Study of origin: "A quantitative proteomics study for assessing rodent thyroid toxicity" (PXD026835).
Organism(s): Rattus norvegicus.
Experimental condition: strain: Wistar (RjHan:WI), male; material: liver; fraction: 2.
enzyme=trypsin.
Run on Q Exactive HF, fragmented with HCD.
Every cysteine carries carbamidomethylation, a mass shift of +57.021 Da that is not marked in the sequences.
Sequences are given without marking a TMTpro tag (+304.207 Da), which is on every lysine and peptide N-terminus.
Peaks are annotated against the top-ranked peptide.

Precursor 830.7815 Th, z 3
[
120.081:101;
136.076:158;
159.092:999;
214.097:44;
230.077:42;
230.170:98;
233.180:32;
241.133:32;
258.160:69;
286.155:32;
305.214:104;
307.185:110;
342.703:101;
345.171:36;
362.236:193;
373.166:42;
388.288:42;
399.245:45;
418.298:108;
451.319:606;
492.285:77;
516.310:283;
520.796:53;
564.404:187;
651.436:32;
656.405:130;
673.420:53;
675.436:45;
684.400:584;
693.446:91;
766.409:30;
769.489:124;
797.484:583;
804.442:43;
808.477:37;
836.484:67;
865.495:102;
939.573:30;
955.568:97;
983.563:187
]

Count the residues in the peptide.
Residue count: 17.

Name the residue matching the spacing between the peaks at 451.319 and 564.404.
Gap: 113.085 | Match: leucine or isoleucine (L/I) | Residue mass: 113.084

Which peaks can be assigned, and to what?
159.092 (immonium W) | 230.077 (internal ND) | 258.160 (internal WV-CO) | 286.155 (internal WV) | 305.214 (cleaved tag) | 345.171 (internal WW-CO) | 362.236 (b1) | 373.166 (internal WW) | 451.319 (y1) | 516.310 (b3) | 564.404 (y2) | 656.405 (a5) | 675.436 (y3-H2O) | 684.400 (b5) | 693.446 (y3) | 769.489 (a6) | 797.484 (b6) | 808.477 (y4) | 865.495 (y5) | 955.568 (a7) | 983.563 (b7)

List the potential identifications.
GPGPALWWVNDQGDEIK (confidence 99%)

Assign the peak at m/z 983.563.
The signal at m/z 983.563 corresponds to b7, namely the first 7 residues (GPGPALW), charge 1+.

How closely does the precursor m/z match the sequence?
The error is +1.1 ppm, given a calculated m/z of 830.7806.